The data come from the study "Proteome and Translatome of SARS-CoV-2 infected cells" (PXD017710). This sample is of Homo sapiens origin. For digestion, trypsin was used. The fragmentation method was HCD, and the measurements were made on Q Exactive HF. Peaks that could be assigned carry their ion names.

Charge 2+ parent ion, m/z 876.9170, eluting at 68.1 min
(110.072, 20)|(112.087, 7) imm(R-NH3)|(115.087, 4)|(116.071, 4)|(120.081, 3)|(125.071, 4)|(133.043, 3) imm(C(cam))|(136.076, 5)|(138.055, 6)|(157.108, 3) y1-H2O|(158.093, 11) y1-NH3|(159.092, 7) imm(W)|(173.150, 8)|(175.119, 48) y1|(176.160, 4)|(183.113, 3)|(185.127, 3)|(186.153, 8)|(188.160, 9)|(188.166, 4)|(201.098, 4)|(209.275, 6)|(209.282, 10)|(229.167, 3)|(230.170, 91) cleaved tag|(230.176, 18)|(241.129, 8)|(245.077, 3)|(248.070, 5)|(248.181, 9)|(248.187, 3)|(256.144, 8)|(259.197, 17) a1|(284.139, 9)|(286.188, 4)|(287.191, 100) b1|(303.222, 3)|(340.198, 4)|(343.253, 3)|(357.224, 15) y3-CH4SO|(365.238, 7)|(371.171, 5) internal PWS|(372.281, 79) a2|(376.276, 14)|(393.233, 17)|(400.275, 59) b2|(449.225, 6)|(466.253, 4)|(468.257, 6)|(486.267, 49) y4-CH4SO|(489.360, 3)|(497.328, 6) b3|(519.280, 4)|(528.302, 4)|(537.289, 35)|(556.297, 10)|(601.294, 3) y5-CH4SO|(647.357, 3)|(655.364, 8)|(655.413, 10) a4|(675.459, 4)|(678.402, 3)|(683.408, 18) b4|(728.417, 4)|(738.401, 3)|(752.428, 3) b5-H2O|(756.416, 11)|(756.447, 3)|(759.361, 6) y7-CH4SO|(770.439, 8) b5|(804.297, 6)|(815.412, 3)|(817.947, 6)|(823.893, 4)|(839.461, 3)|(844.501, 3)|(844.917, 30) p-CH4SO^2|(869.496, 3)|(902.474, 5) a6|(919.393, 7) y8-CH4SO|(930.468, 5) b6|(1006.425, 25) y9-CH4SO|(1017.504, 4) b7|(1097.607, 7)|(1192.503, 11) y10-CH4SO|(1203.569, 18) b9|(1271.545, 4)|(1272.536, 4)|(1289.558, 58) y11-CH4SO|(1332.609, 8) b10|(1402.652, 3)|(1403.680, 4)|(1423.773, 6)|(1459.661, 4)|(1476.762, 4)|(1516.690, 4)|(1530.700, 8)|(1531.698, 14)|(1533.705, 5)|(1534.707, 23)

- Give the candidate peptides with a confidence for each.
  #1 [TMT6plex]-GLPWSC[Carbamidomethyl]SADEVM[Oxidation]R (confident)

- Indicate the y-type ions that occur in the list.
  y1.

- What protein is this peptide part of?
  Heterogeneous nuclear ribonucleoprotein H2 (HNRNPH2, P55795), residues 17 to 29.

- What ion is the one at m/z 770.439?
  Ion b5 is the peak at m/z 770.439: the first 5 residues (GLPWS), charge 1+.